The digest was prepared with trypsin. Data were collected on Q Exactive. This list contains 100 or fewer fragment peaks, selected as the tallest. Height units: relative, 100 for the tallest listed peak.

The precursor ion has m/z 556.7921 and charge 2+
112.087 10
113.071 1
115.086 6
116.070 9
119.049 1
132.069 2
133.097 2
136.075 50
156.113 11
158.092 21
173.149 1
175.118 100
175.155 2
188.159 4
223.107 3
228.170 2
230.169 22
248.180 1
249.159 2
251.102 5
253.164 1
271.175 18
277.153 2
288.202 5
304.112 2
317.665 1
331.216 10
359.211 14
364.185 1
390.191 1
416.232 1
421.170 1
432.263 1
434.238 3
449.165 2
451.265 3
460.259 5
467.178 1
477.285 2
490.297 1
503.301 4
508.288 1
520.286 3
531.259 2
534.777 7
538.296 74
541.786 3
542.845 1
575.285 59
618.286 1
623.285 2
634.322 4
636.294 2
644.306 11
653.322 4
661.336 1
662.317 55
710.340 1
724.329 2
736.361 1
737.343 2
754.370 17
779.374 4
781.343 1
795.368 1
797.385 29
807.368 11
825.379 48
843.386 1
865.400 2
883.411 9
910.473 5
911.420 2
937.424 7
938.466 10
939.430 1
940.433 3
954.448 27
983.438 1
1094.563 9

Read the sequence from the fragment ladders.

The precursor is at m/z 556.7921, its charge is 2+, and its neutral mass is 1111.570 Da.

Reading from the C-terminal end, the y series starts at water plus a proton (19.018):
y1 175.118: +156.100 = R
y2 288.202: +113.084 = L/I
y3 451.265: +163.063 = Y
y4 538.296: +87.031 = S
y5 653.322: +115.026 = D
y6 754.370: +101.048 = T
Going from the last y ion to the whole peptide (MH+): 358.21 = E with the terminal +229.16

With a proton (1.007) as the starting point, the b ladder from the N-terminus reads:
b1 359.211: +358.204 = E with the terminal +229.16
b2 460.259: +101.048 = T
b3 575.285: +115.026 = D
b4 662.317: +87.032 = S
b5 825.379: +163.062 = Y
b6 938.466: +113.087 = L/I
What is left from the last b ion to MH+ less water: 156.10 = R

Calculated mass 1111.571 Da; matched peptide [TMT6plex]-ETDSYLR. The masses do not tell L from I, so that choice is not read from the ladders.

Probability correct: 0.99
Ions assigned:
112.087: imm. R-NH3
136.075: imm. Y
158.092: y1-NH3+
175.118: y1+
223.107: internal-SY-CO
230.169: cleaved tag
249.159: internal-YL-CO
251.102: internal-SY
271.175: y2-NH3+
277.153: internal-YL
288.202: y2+
304.112: internal-TDS
331.216: a1+
359.211: b1+
364.185: internal-SYL
432.263: a2+
434.238: y3-NH3+
451.265: y3+
460.259: b2+
467.178: internal-TDSY
520.286: y4-H2O+
538.296: y4+
575.285: b3+
634.322: a4+
636.294: y5-NH3+
644.306: b4-H2O+
653.322: y5+
662.317: b4+
736.361: y6-H2O+
737.343: y6-NH3+
754.370: y6+
797.385: a5+
807.368: b5-H2O+
825.379: b5+
910.473: a6+
938.466: b6+